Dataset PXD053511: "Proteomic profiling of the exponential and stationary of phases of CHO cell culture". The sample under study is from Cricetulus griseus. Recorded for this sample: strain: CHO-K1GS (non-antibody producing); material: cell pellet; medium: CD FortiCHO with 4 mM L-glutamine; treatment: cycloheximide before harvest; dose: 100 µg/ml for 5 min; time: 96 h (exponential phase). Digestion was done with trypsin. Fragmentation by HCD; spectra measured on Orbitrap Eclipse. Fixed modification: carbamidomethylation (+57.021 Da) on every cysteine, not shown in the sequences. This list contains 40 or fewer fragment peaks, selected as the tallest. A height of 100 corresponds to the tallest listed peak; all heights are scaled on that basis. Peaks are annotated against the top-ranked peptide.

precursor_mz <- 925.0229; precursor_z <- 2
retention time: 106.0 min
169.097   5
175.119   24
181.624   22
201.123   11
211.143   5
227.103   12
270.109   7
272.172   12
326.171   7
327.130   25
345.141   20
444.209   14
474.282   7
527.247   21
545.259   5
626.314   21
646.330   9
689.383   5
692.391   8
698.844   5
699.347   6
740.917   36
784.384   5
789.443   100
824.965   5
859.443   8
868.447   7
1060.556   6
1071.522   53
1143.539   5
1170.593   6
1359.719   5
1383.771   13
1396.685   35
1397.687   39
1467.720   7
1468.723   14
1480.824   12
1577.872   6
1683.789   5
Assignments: 1060.556 is y9, 1383.771 is y12 +PLI, 692.391 is y12(2+), 1480.824 is y13 +P, 740.917 is y13(2+), 1577.872 is y14 +P, 789.443 is y14(2+), 824.965 is y15(2+) +A, 201.123 is b2 +SL, 444.209 is QVTD internal
Best match: SLAPPPLIEVLQVTDEK
Chance of being right: 0.90
Modified residues: none | Calculated mass: 1848.0244 Da | Precursor mass error: +3.7 ppm | Backbone bonds with an ion: 5 of 16 | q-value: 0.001 | Organism: Cricetulus griseus | Order taken from the database: S1-L2, P6-I8, E9-K17